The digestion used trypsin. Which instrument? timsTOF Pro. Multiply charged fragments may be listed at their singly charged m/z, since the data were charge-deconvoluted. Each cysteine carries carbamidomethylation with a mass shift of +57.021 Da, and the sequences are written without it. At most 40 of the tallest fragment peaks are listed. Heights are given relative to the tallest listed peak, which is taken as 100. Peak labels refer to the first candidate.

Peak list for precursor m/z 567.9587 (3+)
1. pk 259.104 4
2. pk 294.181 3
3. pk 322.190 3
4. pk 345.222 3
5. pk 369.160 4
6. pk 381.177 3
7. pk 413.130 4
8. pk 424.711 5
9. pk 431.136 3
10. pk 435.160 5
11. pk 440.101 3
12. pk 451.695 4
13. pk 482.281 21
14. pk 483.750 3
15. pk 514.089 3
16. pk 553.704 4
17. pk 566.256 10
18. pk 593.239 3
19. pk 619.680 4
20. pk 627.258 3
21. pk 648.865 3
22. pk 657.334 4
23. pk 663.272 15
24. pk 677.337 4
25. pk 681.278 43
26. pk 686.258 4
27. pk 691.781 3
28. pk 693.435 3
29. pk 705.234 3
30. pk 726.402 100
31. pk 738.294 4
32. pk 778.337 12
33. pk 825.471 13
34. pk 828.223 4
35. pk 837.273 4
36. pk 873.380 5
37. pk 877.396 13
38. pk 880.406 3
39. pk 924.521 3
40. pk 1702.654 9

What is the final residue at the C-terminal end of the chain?
R, that is, arginine.

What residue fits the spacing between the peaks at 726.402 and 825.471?
gap=99.069; residue=valine (V); residue mass=99.068

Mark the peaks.
b3 322.190 | y3 345.222 | internal AEDD 431.136 | y4 482.281 | b5 566.256 | b6-18 663.272 | b6 681.278 | y6 726.402 | b7 778.337 | y7 825.471 | b8 877.396

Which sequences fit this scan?
LHAEDDPVVPFHLGR
Match confidence: 0.99

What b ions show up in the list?
b3, b5, b6, b7 and b8.

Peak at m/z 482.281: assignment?
m/z 482.281 is due to y4, that is, the last 4 residues (HLGR), charge 1+.

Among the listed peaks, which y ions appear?
y3, y4, y6 and y7.